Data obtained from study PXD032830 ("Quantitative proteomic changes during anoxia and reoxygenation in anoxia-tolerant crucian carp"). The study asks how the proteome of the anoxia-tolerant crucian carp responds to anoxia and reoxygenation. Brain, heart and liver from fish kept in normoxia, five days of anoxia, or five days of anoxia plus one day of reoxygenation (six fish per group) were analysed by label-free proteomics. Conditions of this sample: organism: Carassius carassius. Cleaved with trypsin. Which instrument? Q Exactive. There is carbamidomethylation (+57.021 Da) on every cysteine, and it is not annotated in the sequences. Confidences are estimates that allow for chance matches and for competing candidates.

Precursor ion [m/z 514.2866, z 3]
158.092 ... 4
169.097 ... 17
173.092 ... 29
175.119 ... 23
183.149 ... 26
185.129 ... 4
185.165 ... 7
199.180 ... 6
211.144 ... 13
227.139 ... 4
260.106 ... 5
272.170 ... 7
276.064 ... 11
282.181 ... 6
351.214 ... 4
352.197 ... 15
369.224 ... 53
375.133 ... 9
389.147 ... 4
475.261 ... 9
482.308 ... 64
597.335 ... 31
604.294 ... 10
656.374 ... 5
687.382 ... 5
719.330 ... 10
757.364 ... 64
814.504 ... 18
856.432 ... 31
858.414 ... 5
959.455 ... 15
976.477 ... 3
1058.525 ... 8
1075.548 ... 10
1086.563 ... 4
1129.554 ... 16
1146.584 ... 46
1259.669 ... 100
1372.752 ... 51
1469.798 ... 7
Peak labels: 175.119 [y1 +R], 475.261 [y4 +QTA], 719.330 [y6 +DE], 976.477 [y8 +TR], 1075.548 [y9 +V], 1146.584 [y10 +A], 1259.669 [y11 +I], 1372.752 [y12 +I], 1469.798 [y13 +P], 169.097 [b2 +AP], 282.181 [b3 +I], 158.092 [y1-NH3], 959.455 [y8-NH3], 1058.525 [y9-NH3], 1129.554 [y10-NH3], 173.092 [int(TA)], 183.149 [int(PI-CO)], 185.129 [int(IA)], 211.144 [int(PI)]
Putative peptide: APIIAVTRDEQTAR, high
Mods: none; Formula: C65H113N21O22; Error: +0.7 ppm; Matched intensity: 52%; Bond coverage: 9 of 13; Order not shown by the fragments: T7-R8, D9-E10, Q11-A13